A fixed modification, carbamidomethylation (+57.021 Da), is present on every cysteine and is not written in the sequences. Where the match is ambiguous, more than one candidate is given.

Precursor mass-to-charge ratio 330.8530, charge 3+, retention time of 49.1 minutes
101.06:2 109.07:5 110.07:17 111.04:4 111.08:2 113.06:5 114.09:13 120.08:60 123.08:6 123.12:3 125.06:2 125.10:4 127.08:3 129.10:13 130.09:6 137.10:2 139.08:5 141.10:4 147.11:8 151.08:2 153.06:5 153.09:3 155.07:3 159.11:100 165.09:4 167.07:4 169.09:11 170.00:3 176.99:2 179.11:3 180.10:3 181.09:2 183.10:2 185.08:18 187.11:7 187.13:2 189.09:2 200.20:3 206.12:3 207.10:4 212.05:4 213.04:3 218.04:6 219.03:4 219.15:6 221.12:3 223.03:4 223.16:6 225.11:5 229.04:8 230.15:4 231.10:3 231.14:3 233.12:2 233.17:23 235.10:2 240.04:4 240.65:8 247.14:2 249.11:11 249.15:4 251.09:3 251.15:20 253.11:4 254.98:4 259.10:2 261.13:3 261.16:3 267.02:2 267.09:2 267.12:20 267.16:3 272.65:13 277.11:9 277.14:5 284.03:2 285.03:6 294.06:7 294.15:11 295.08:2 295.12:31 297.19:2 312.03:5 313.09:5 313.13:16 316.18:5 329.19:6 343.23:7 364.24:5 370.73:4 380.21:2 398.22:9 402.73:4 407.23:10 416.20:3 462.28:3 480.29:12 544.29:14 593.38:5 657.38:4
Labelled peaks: {"147.11": "y1 +K", "294.15": "y2 +M(ox)", "407.23": "y3 +L", "544.29": "y4 +H", "272.65": "y4^2", "657.38": "y5 +L", "329.19": "y5^2", "402.73": "y6^2 +F", "187.11": "b2 +SV", "129.10": "y1-18", "130.09": "y1-17", "230.15": "y2-64", "343.23": "y3-64", "480.29": "y4-64", "240.65": "y4-64^2", "593.38": "y5-64", "297.19": "y5-64^2", "370.73": "y6-64^2", "159.11": "a2", "364.24": "int(LHL)", "398.22": "int(FLH)", "110.07": "imm(H)", "120.08": "imm(F)"}
Suggested sequence: SVFLHLM(ox)K
Probability correct: 99%
Close rivals: nothing close
PTMs: oxidation on M7
Monoisotopic mass: 989.5368 Da
Intensity explained: 45%
Bond coverage: 6 of 7
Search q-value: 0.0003
Protein match: TELO2-interacting protein 1 homolog (TTI1, O43156)
Protein positions: 1029-1036
Taxon: Homo sapiens
Residues whose order the peaks leave open: S1-V2

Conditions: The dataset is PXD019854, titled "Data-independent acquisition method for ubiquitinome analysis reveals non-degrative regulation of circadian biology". Sample source (organism): Homo sapiens. Conditions of this sample: strain: U2OS; material: cells; treatment: MG132 (proteasome inhibitor); dose: 10 µM; time: 4 h; medium: DMEM with 10% fetal bovine serum; extract: diGly (K-ε-GG) antibody enrichment; fraction: pool P2. Protease used: trypsin. Peptides were fragmented with HCD and the spectra were recorded on Q Exactive.